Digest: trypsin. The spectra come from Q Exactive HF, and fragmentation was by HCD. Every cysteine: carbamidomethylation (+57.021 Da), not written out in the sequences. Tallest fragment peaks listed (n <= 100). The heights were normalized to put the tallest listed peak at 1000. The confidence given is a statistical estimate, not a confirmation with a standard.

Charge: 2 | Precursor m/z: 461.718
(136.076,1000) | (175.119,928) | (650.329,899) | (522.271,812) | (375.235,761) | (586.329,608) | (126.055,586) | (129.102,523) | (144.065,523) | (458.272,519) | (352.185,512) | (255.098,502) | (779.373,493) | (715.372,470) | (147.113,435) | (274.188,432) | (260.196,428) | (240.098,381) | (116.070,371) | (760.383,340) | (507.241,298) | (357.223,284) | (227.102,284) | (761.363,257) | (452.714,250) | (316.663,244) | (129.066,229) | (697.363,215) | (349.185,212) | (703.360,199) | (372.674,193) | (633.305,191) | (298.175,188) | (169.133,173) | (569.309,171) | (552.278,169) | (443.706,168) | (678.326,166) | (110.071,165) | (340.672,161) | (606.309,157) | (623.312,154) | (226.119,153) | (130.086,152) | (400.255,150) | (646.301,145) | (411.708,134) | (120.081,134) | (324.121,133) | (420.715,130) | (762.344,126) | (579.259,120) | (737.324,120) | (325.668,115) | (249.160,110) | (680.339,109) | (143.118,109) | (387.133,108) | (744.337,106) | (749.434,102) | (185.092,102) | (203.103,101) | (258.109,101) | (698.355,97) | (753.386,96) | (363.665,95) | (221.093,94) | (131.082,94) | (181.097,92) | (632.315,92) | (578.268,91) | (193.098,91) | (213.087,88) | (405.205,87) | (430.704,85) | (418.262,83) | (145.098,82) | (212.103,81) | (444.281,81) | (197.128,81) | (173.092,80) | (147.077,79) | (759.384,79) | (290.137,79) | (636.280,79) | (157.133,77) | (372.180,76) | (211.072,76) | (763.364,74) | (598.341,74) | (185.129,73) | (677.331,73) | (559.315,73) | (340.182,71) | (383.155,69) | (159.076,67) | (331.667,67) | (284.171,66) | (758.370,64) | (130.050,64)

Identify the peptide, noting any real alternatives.
[+42.0106]-TEQM[+15.9949]TVR
How sure: 99%

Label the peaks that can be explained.
a(1) at 116.070, b(1) at 144.065, y(1) at 175.119, b(2)-H2O at 255.098, y(2) at 274.188, y(5)-H2O(2+) at 316.663, y(5)(2+) at 325.668, y(3)-H2O at 357.223, y(3) at 375.235, b(3)-H2O at 383.155, prec-H2O(2+) at 452.714, y(4)-CH4SO at 458.272, y(4) at 522.271, y(5)-CH4SO at 586.329, y(5)-H2O at 632.315, y(5)-NH3 at 633.305, y(5) at 650.329, y(6)-CH4SO at 715.372, y(6)-H2O at 761.363, y(6)-NH3 at 762.344, y(6) at 779.373
Likely co-fragmented peptide: YGPVSASDK (2+), giving y(1) at 147.113, b(2) at 221.093, y(5) at 507.241, y(6) at 606.309, y(7) at 703.360, y(8) at 760.383